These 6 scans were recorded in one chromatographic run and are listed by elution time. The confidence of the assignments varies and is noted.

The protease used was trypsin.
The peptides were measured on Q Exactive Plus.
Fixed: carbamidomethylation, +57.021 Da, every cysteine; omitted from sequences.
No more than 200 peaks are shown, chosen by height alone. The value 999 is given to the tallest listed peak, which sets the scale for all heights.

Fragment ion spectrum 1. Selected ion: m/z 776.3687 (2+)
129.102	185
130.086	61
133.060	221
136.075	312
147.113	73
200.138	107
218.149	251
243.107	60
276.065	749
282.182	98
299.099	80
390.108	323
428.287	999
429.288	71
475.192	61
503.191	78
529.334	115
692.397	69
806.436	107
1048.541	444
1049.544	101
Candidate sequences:
1. DCNINQNYTPLAK picked at isotope +1 (near certain, 99%)
Modified residues: only the fixed ones | From protein: High molecular weight rhoptry protein 2 (RhopH2, A0A509AKZ5)
Annotation: {"129.102": "y1-H2O", "130.086": "y1-NH3", "136.075": "immonium Y", "147.113": "y1", "200.138": "y2-H2O", "218.149": "y2", "243.107": "int(NQ)", "276.065": "b2", "282.182": "int(PLA)", "390.108": "b3", "428.287": "y4", "429.288": "y4 isotope", "503.191": "b4", "529.334": "y5", "692.397": "y6", "806.436": "y7", "1048.541": "y9", "1049.544": "y9 isotope"}

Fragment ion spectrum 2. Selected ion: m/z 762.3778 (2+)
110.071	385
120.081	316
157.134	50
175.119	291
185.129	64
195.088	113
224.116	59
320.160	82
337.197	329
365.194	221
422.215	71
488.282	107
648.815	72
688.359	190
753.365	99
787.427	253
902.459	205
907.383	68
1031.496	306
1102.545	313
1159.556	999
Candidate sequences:
1. IGGHGAEDVAEALER (likely, 75%)
Annotation: {"110.071": "immonium H", "157.134": "int(AL-CO)", "175.119": "y1", "185.129": "int(AL)", "195.088": "int(GH)", "337.197": "a4", "365.194": "b4", "422.215": "b5", "488.282": "y4", "648.815": "y12++", "688.359": "y6", "753.365": "precursor-H2O++", "787.427": "y7", "902.459": "y8", "1031.496": "y9", "1102.545": "y10", "1159.556": "y11"}

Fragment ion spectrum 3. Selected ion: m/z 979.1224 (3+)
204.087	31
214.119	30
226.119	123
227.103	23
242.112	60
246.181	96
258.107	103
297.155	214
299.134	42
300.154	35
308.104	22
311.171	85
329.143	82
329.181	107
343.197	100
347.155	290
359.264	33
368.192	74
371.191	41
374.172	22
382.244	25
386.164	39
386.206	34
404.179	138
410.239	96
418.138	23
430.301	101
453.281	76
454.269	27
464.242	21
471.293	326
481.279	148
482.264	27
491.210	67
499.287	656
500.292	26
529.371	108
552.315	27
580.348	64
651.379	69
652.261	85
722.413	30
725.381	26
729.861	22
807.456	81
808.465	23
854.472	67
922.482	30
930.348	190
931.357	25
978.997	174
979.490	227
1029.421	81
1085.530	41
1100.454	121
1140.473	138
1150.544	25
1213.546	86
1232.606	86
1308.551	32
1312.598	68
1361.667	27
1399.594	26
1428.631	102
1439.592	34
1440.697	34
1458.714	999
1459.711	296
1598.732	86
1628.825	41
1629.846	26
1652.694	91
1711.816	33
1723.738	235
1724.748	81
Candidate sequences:
1. FCQEFQHYPAMGGVAPQALAVAASGPGSS (very likely, 90%)
Modified residues: only the fixed ones | Peptide ends: one end was not made by the enzyme
Annotation: {"308.104": "b2", "329.143": "y4-H2O", "347.155": "y4", "386.164": "y5-H2O", "404.179": "y5", "491.210": "y6", "1140.473": "b8", "1308.551": "b10", "1439.592": "b11", "1652.694": "b14", "1723.738": "b15", "1724.748": "b15 isotope"}

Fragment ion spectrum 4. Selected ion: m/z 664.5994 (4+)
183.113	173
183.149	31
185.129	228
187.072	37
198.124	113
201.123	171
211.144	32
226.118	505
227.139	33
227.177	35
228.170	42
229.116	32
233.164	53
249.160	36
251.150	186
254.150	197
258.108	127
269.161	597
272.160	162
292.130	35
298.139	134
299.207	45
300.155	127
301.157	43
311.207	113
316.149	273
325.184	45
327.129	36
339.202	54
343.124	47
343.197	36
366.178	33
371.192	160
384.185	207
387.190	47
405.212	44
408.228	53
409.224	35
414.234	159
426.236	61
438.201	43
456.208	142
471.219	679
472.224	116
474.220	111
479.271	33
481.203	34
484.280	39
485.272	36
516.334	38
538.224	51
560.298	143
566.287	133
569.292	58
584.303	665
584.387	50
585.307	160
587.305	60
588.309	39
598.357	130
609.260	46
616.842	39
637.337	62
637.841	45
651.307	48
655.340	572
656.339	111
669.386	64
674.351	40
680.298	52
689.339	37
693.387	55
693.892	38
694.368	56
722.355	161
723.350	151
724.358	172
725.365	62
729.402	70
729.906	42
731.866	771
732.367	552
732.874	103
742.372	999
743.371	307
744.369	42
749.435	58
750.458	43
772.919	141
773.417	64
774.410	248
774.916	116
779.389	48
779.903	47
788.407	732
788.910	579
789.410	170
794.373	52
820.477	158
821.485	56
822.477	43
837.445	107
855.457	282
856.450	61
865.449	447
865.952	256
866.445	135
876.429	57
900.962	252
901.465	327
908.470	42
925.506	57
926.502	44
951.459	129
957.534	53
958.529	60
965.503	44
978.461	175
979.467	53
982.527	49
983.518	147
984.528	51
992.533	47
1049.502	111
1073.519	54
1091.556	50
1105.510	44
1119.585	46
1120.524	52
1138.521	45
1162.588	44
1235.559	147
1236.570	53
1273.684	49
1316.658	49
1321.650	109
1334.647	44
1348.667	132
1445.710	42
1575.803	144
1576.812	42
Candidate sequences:
1. KVADALANAAGHLDDLPGALSALSDLH (near certain, 99%)
Modified residues: none | Peptide ends: one end was not made by the enzyme
Annotation: {"183.113": "int(LS-H2O)", "185.129": "int(AL)", "187.072": "int(AD)", "201.123": "int(LS)", "211.144": "b2-NH3", "226.118": "int(PGA)", "228.170": "b2", "229.116": "int(LD)", "251.150": "y2-H2O", "254.150": "int(ALS-H2O)", "258.108": "int(ADA)", "269.161": "y2", "272.160": "int(ALS)", "298.139": "int(LSD-H2O)", "299.207": "b3", "300.155": "int(DAL)", "301.157": "int(DAL) isotope", "316.149": "int(LSD)", "339.202": "int(LPGA)", "343.197": "int(ALSA)", "366.178": "y3-H2O", "371.192": "int(ADAL)", "384.185": "y3", "387.190": "int(ALSD)", "414.234": "b4", "426.236": "int(PGALS)", "471.219": "y4", "472.224": "y4 isotope", "481.203": "int(HLDD)", "485.272": "b5", "560.298": "b12++", "566.287": "y5-H2O", "584.303": "y5", "585.307": "y5 isotope", "598.357": "b6", "616.842": "b13++", "637.337": "y6-H2O", "655.340": "y6", "656.339": "y6 isotope", "669.386": "b7", "674.351": "b14++", "724.358": "y7-H2O", "725.365": "y7-H2O isotope", "731.866": "b15++", "732.367": "b15++ isotope", "732.874": "b15++ 2nd isotope", "742.372": "y7", "743.371": "y7 isotope", "744.369": "y7 2nd isotope", "779.903": "b16-NH3++", "788.407": "b16++", "788.910": "b16++ isotope", "789.410": "b16++ 2nd isotope", "837.445": "b9-NH3", "855.457": "y8", "865.449": "b18++", "865.952": "b18++ isotope", "900.962": "b19++", "901.465": "y18++", "908.470": "b10-NH3", "925.506": "b10", "926.502": "b10 isotope", "965.503": "b11-NH3", "982.527": "b11", "983.518": "y10", "984.528": "y10 isotope", "1119.585": "b12", "1445.710": "b15-NH3", "1575.803": "b16", "1576.812": "b16 isotope"}

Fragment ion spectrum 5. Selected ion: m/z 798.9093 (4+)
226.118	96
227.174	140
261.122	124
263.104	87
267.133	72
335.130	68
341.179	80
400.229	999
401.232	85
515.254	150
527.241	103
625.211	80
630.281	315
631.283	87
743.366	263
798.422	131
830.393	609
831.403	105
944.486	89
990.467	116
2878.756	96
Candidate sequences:
1. MTM(ox)NMMGLLQLSGPDKVTIGLLSLDDPQR picked at isotope +2 (long shot, 20%)
2. MTMNM(ox)MGLLQLSGPDKVTIGLLSLDDPQR picked at isotope +2 (long shot, 20%)
3. M(ox)TMNMMGLLQLSGPDKVTIGLLSLDDPQR picked at isotope +2 (long shot, 15%)
Too few site-determining ions to place the modification firmly.
Annotation (top candidate): {"226.118": "int(PQ)", "227.174": "int(LL)", "341.179": "int(PDK)", "400.229": "y3", "401.232": "y3 isotope", "515.254": "y4", "625.211": "b5", "630.281": "y5", "631.283": "y5 isotope", "743.366": "y6", "830.393": "y7", "831.403": "y7 isotope"}

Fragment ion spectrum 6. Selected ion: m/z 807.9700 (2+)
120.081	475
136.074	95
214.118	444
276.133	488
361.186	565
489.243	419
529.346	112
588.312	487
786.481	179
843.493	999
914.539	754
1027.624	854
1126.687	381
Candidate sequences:
1. (carb)-GLFQVLAGGTVLQLR (very likely, 90%)
Modified residues: carbamylation on the N-terminus
Annotation: {"120.081": "immonium F", "214.118": "b2", "276.133": "int(FQ)", "361.186": "b3", "489.243": "b4", "529.346": "y4", "588.312": "b5", "786.481": "y7", "843.493": "y8", "914.539": "y9", "1027.624": "y10", "1126.687": "y11"}